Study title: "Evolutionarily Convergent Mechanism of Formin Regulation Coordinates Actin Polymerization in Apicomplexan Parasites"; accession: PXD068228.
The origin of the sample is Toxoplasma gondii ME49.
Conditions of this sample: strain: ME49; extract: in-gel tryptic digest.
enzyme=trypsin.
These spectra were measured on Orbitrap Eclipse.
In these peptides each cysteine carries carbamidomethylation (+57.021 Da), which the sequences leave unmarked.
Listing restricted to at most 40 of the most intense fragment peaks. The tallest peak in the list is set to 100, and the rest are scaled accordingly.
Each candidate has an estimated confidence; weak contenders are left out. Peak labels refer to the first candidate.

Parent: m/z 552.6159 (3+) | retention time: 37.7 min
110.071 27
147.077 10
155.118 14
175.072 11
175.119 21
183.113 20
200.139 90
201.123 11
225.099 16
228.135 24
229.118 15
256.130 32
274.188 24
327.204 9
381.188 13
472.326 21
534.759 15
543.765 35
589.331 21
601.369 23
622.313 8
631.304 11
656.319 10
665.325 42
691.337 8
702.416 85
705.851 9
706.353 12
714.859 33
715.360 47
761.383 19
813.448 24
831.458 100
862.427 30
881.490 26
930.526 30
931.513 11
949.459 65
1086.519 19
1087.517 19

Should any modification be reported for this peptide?
No, there is none to report.

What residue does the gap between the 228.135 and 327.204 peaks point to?
They sit 99.069 apart, and that matches valine (V) (residue mass 99.068).

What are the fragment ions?
175.12 y1 +R; 274.19 y2 +V; 589.33 y5 +SVE; 761.38 y7 +GD; 862.43 y8 +T; 949.46 y9 +S; 1086.52 y10 +H; 543.77 y10 2+; 665.33 y13 2+ +SGV; 714.86 y14 2+ +V; 228.14 b2 +NL; 327.20 b3 +V; 534.76 y10-H2O 2+; 656.32 y13-H2O 2+; 705.85 y14-H2O 2+; 200.14 a2; 201.12 int(VE-CO); 225.10 int(HS); 229.12 int(VE); 381.19 int(SGVH); 110.07 Imm-H; 706.35 y14-H2O 2+ iso1; 715.36 y14 2+ iso1; 1087.52 y10 iso1

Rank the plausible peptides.
* NLVSGVHSTGDSVEVR	0.99
Probably co-isolated: SSVETEAIIR [z=2] - 175.07 b2; 472.33 y4; 601.37 y5; 702.42 y6; 831.46 y7; 930.53 y8